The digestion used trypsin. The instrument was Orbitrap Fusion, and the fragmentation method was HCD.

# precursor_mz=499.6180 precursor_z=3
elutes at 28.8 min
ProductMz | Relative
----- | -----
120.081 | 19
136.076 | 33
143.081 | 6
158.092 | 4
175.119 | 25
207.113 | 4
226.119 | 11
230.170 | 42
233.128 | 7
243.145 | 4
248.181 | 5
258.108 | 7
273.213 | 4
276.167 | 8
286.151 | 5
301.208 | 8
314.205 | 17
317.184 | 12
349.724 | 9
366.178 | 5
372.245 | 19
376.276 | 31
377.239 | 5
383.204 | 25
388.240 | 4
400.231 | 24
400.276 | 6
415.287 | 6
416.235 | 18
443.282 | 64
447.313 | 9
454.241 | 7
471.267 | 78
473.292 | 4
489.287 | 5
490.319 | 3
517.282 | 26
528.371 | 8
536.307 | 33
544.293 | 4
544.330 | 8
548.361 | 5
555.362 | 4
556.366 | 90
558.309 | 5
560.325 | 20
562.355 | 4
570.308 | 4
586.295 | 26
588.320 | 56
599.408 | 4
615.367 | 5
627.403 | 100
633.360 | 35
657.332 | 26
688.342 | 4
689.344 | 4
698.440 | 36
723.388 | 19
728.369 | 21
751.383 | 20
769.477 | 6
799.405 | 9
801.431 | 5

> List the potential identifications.
[TMT6plex]-AAALAAAAADAPQR 0.99

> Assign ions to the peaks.
175.119 = y1, 400.231 = y3, 471.267 = y4, 586.295 = y5, 657.332 = y6, 728.369 = y7, 799.405 = y8, 301.208 = b1, 372.245 = b2, 443.282 = b3, 556.366 = b4, 627.403 = b5, 698.440 = b6, 769.477 = b7, 158.092 = y1-NH3, 286.151 = y2-NH3, 383.204 = y3-NH3, 454.241 = y4-NH3, 273.213 = a1, 415.287 = a3, 528.371 = a4, 599.408 = a5, 143.081 = AA internal, 226.119 = PQ internal, 258.108 = AAD internal, 230.170 = tag ion

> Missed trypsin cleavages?
No, none.